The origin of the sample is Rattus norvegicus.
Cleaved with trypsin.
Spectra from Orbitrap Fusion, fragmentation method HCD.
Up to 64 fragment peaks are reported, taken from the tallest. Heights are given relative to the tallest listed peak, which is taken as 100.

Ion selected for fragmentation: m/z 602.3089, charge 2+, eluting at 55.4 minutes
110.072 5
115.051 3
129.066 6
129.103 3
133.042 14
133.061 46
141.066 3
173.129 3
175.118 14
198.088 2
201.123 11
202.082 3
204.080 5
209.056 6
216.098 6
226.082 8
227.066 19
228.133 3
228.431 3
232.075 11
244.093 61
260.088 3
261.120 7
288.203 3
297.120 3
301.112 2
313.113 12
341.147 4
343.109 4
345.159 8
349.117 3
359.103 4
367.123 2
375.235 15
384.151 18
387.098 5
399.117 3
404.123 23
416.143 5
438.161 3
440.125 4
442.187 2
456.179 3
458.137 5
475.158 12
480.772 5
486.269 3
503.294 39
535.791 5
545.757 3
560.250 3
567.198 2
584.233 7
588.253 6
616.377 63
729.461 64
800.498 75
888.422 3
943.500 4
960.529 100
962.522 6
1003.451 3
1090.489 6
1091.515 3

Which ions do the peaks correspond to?
175.118 [y1 +R] | 288.203 [y2 +I] | 375.235 [y3 +S] | 503.294 [y4 +Q] | 616.377 [y5 +I] | 729.461 [y6 +L] | 800.498 [y7 +A] | 960.529 [y8 +C[+57.0215]] | 480.772 [y8++] | 244.093 [b2 +DQ] | 404.123 [b3 +C[+57.0215]] | 475.158 [b4 +A] | 486.269 [y4-NH3] | 943.500 [y8-NH3] | 535.791 [y9-H2O++] | 226.082 [b2-H2O] | 227.066 [b2-NH3] | 387.098 [b3-NH3] | 458.137 [b4-NH3] | 216.098 [a2] | 173.129 [internal SI-CO] | 201.123 [internal SI] | 204.080 [internal C[+57.0215]A-CO] | 232.075 [internal C[+57.0215]A] | 345.159 [internal C[+57.0215]AL] | 133.042 [imm(C(cam))]

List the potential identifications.
DQC[+57.0215]ALIQSIR
Conf.: near certain, 99%

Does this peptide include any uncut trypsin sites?
There are none.

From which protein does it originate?
Collagen alpha-3(VI) chain (Col6a3, A0A8I6AHL9), residues 2372 to 2381; it is shared, with other genes numbering 1.

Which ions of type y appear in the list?
y1, y2, y3, y4, y5, y6, y7 and y8.